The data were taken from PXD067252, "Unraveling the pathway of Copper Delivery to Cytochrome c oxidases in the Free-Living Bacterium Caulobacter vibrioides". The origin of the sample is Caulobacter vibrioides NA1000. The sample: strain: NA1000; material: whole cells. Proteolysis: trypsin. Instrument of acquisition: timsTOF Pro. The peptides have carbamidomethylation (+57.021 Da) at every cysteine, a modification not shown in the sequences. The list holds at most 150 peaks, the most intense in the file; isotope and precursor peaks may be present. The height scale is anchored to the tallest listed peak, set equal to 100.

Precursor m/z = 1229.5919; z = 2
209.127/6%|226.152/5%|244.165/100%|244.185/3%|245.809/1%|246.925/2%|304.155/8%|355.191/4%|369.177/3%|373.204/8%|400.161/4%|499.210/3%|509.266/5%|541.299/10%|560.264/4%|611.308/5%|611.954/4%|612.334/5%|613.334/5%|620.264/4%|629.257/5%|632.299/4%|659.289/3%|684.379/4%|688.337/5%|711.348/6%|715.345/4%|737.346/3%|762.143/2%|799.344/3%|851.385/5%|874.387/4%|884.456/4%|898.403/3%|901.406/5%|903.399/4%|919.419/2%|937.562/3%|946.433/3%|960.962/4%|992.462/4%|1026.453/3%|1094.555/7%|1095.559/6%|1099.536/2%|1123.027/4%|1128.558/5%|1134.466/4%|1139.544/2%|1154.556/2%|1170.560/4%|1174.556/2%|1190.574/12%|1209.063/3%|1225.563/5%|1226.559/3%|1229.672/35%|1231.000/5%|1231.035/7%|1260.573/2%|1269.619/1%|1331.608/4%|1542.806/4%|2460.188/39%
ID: TDAQGFDALASLSSNPEAAAPAEPK
Match probability: 0.90
Error: +1.3 ppm
Explained intensity: 40%
Backbone bonds with an ion: 8 of 24
Order not shown by the fragments: T1-F6, D7-L9, A10-L12, N15-A19, P21-A22, P24-K25
Peak labels: 244.17 is y2, 1190.57 is b12, 541.30 is y5, 373.20 is y3, 1094.56 is y11, 1095.56 is y11 iso1, 901.41 is b9-H2O, 612.33 is y6, 1170.56 is y24-NH3++, 355.19 is y3-H2O, 620.26 is b6, 369.18 is int. PEAA, 919.42 is b9, 1260.57 is b13-NH3